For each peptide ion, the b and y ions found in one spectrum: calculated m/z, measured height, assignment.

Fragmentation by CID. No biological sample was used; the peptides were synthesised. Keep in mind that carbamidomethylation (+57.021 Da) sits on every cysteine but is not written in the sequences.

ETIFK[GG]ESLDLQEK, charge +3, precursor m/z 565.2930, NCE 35
(231.098,1.0) = b(2);
(259.153,1.0) = y(4)^2;
(276.155,7.0) = y(2);
(316.666,5.0) = y(5)^2;
(344.182,2.0) = b(3);
(373.208,12.0) = y(6)^2;
(404.214,14.0) = y(3);
(416.724,16.0) = y(7)^2;
(431.719,1.0) = b(6)^2;
(475.235,2.0) = b(7)^2;
(481.245,14.0) = y(8)^2;
(491.250,5.0) = b(4);
(517.298,24.0) = y(4);
(531.777,4.0) = b(8)^2;
(589.290,2.0) = b(9)^2;
(602.314,44.0) = y(9)^2;
(632.325,100.0) = y(5);
(645.832,1.0) = b(10)^2;
(675.849,34.0) = y(10)^2;
(709.862,1.0) = b(11)^2;
(732.391,26.0) = y(11)^2;
(745.409,35.0) = y(6);
(774.383,1.0) = b(12)^2;
(832.441,18.0) = y(7);
(961.484,3.0) = y(8)

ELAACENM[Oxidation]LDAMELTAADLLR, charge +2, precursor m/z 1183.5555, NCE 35
(385.208,3.0) = b(4);
(401.287,18.0) = y(3);
(516.314,37.0) = y(4);
(545.239,3.0) = b(5);
(566.805,2.0) = y(10)^2;
(587.351,32.0) = y(5);
(602.324,3.0) = y(11)^2;
(658.388,74.0) = y(6);
(659.837,4.0) = y(12)^2;
(674.281,9.0) = b(6);
(759.436,100.0) = y(7);
(788.324,11.0) = b(7);
(789.897,8.0) = y(14)^2;
(872.520,90.0) = y(8);
(911.440,2.0) = y(16)^2;
(935.360,12.0) = b(8);
(991.455,21.0) = y(17)^2;
(1001.563,99.0) = y(9);
(1026.974,22.0) = y(18)^2;
(1048.444,25.0) = b(9);
(1062.492,55.0) = y(19)^2;
(1119.034,25.0) = y(20)^2;
(1132.603,76.0) = y(10);
(1163.471,32.0) = b(10);
(1203.640,60.0) = y(11);
(1234.508,16.0) = b(11);
(1318.667,96.0) = y(12);
(1365.548,32.0) = b(12);
(1431.751,44.0) = y(13);
(1494.591,25.0) = b(13);
(1578.787,23.0) = y(14);
(1607.675,24.0) = b(14);
(1692.829,42.0) = y(15);
(1708.723,19.0) = b(15);
(1779.760,12.0) = b(16);
(1821.872,12.0) = y(16);
(1850.797,12.0) = b(17);
(1965.824,9.0) = b(18);
(1981.903,9.0) = y(17)

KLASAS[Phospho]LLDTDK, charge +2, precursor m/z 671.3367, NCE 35
(242.186,5.0) = b(2);
(262.140,10.0) = y(2);
(313.223,40.0) = b(3);
(319.649,6.0) = b(6)^2;
(352.695,45.0) = y(6)^2;
(363.187,95.0) = y(3);
(376.191,11.0) = b(7)^2;
(400.255,11.0) = b(4);
(432.733,29.0) = b(8)^2;
(436.194,8.0) = y(7)^2;
(471.293,43.0) = b(5);
(471.713,19.0) = y(8)^2;
(478.214,78.0) = y(4);
(490.247,4.0) = b(9)^2;
(515.229,16.0) = y(9)^2;
(540.770,22.0) = b(10)^2;
(550.747,23.0) = y(10)^2;
(591.298,81.0) = y(5);
(598.284,41.0) = b(11)^2;
(607.289,56.0) = y(11)^2;
(638.291,47.0) = b(6);
(704.383,88.0) = y(6);
(751.375,33.0) = b(7);
(864.459,36.0) = b(8);
(871.381,59.0) = y(7);
(942.418,18.0) = y(8);
(979.486,100.0) = b(9);
(1029.450,35.0) = y(9);
(1080.534,19.0) = b(10);
(1100.487,96.0) = y(10);
(1195.561,51.0) = b(11);
(1213.571,32.0) = y(11)

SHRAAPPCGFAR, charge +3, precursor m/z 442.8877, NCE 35
(175.119,1.0) = y(1);
(191.103,2.0) = b(3)^2;
(225.098,3.0) = b(2);
(226.622,1.0) = b(4)^2;
(246.156,1.0) = y(2);
(262.140,16.0) = b(5)^2;
(310.667,43.0) = b(6)^2;
(354.168,5.0) = y(6)^2;
(359.193,21.0) = b(7)^2;
(381.199,2.0) = b(3);
(393.224,5.0) = y(3);
(402.695,100.0) = y(7)^2;
(450.246,20.0) = y(4);
(452.236,2.0) = b(4);
(467.719,2.0) = b(9)^2;
(523.274,54.0) = b(5);
(541.253,1.0) = b(10)^2;
(551.782,16.0) = y(10)^2;
(576.772,1.0) = b(11)^2;
(610.277,15.0) = y(5);
(620.326,3.0) = b(6);
(707.329,25.0) = y(6);
(804.382,8.0) = y(7)

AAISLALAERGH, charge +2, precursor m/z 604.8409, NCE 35
(213.098,6.0) = y(2);
(256.166,4.0) = b(3);
(341.685,3.0) = y(6)^2;
(343.198,14.0) = b(4);
(369.199,22.0) = y(3);
(377.204,4.0) = y(7)^2;
(433.746,7.0) = y(8)^2;
(456.282,11.0) = b(5);
(477.262,38.0) = y(9)^2;
(498.242,47.0) = y(4);
(498.795,16.0) = b(10)^2;
(527.319,25.0) = b(6);
(533.804,39.0) = y(10)^2;
(569.279,92.0) = y(5);
(640.403,9.0) = b(7);
(682.363,93.0) = y(6);
(711.440,6.0) = b(8);
(753.400,100.0) = y(7);
(840.483,4.0) = b(9);
(866.484,23.0) = y(8);
(953.516,27.0) = y(9);
(996.584,18.0) = b(10);
(1053.605,31.0) = b(11);
(1066.600,2.0) = y(10)

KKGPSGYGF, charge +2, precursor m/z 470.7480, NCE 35
(166.086,51.0) = y(1);
(223.108,77.0) = y(2);
(257.197,22.0) = b(2);
(278.166,5.0) = b(6)^2;
(314.219,11.0) = b(3);
(359.698,17.0) = b(7)^2;
(386.171,16.0) = y(3);
(388.208,28.0) = b(8)^2;
(411.271,6.0) = b(4);
(443.193,6.0) = y(4);
(498.303,16.0) = b(5);
(530.225,4.0) = y(5);
(555.325,24.0) = b(6);
(627.277,16.0) = y(6);
(684.299,100.0) = y(7);
(718.388,94.0) = b(7);
(775.410,52.0) = b(8);
(812.394,58.0) = y(8)

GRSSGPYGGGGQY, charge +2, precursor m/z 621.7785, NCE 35
(182.081,1.0) = y(1);
(214.130,2.0) = b(2);
(301.162,2.0) = b(3);
(310.140,4.0) = y(2);
(367.161,2.0) = y(3);
(388.194,5.0) = b(4);
(424.183,4.0) = y(4);
(438.702,4.0) = b(10)^2;
(445.215,8.0) = b(5);
(467.212,7.0) = b(11)^2;
(481.204,5.0) = y(5);
(531.242,100.0) = b(12)^2;
(538.226,19.0) = y(6);
(542.268,4.0) = b(6);
(593.268,4.0) = y(12)^2;
(701.289,2.0) = y(7);
(705.331,42.0) = b(7);
(762.353,17.0) = b(8);
(798.342,7.0) = y(8);
(819.374,14.0) = b(9);
(855.363,5.0) = y(9);
(876.396,12.0) = b(10);
(933.417,15.0) = b(11);
(942.395,3.0) = y(10);
(1029.427,5.0) = y(11);
(1061.476,6.0) = b(12)

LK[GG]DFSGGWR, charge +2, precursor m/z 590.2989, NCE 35
(175.119,1.0) = y(1);
(356.229,15.0) = b(2);
(361.198,4.0) = y(2);
(418.220,5.0) = y(3);
(471.256,14.0) = b(3);
(475.241,18.0) = y(4);
(503.243,2.0) = b(8)^2;
(533.757,59.0) = y(8)^2;
(562.273,93.0) = y(5);
(618.325,5.0) = b(4);
(705.357,6.0) = b(5);
(709.342,28.0) = y(6);
(762.378,2.0) = b(6);
(819.400,2.0) = b(7);
(824.369,100.0) = y(7);
(1005.479,4.0) = b(8);
(1066.506,2.0) = y(8)

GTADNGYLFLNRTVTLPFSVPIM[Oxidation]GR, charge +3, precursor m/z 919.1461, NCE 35
(510.271,16.0) = y(9)^2;
(566.813,5.0) = y(10)^2;
(589.313,32.0) = y(5);
(661.828,3.0) = b(12)^2;
(666.871,1.0) = y(12)^2;
(679.268,2.0) = b(7);
(688.381,8.0) = y(6);
(712.352,3.0) = b(13)^2;
(717.395,2.0) = y(13)^2;
(761.886,4.0) = b(14)^2;
(775.413,13.0) = y(7);
(792.352,4.0) = b(8);
(795.445,6.0) = y(14)^2;
(812.410,7.0) = b(15)^2;
(852.467,17.0) = y(15)^2;
(868.952,37.0) = b(16)^2;
(909.009,3.0) = y(16)^2;
(982.543,15.0) = y(17)^2;
(991.013,5.0) = b(18)^2;
(1019.534,100.0) = y(9);
(1034.529,4.0) = b(19)^2;
(1039.085,12.0) = y(18)^2;
(1052.505,2.0) = b(10);
(1084.063,15.0) = b(20)^2;
(1120.617,4.0) = y(19)^2;
(1132.618,6.0) = y(10);
(1149.127,3.0) = y(20)^2;
(1206.149,2.0) = y(21)^2;
(1233.666,16.0) = y(11);
(1262.649,1.0) = b(23)^2;
(1263.662,3.0) = y(22)^2;
(1322.649,1.0) = b(12);
(1332.734,1.0) = y(12);
(1522.765,2.0) = b(14);
(1623.812,1.0) = b(15);
(1736.897,6.0) = b(16)

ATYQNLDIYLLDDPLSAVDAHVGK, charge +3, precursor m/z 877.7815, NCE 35
(303.203,3.0) = y(3);
(363.201,1.0) = y(7)^2;
(398.719,1.0) = y(8)^2;
(440.262,4.0) = y(4);
(442.235,2.0) = y(9)^2;
(464.214,5.0) = b(4);
(498.777,1.0) = y(10)^2;
(511.299,8.0) = y(5);
(547.304,20.0) = y(11)^2;
(578.257,5.0) = b(5);
(604.817,11.0) = y(12)^2;
(626.326,11.0) = y(6);
(662.331,13.0) = y(13)^2;
(691.341,10.0) = b(6);
(718.873,16.0) = y(14)^2;
(725.394,9.0) = y(7);
(775.415,20.0) = y(15)^2;
(796.431,11.0) = y(8);
(806.368,7.0) = b(7);
(856.946,64.0) = y(16)^2;
(883.463,6.0) = y(9);
(913.488,23.0) = y(17)^2;
(919.452,8.0) = b(8);
(971.002,98.0) = y(18)^2;
(996.547,4.0) = y(10);
(1027.544,41.0) = y(19)^2;
(1082.515,6.0) = b(9);
(1084.565,100.0) = y(20)^2;
(1093.600,23.0) = y(11);
(1148.595,39.0) = y(21)^2;
(1165.071,1.0) = b(21)^2;
(1195.599,7.0) = b(10);
(1208.627,9.0) = y(12);
(1214.605,2.0) = b(22)^2;
(1230.126,37.0) = y(22)^2;
(1308.683,4.0) = b(11);
(1323.654,6.0) = y(13);
(1423.710,2.0) = b(12);
(1436.738,3.0) = y(14);
(1538.737,3.0) = b(13)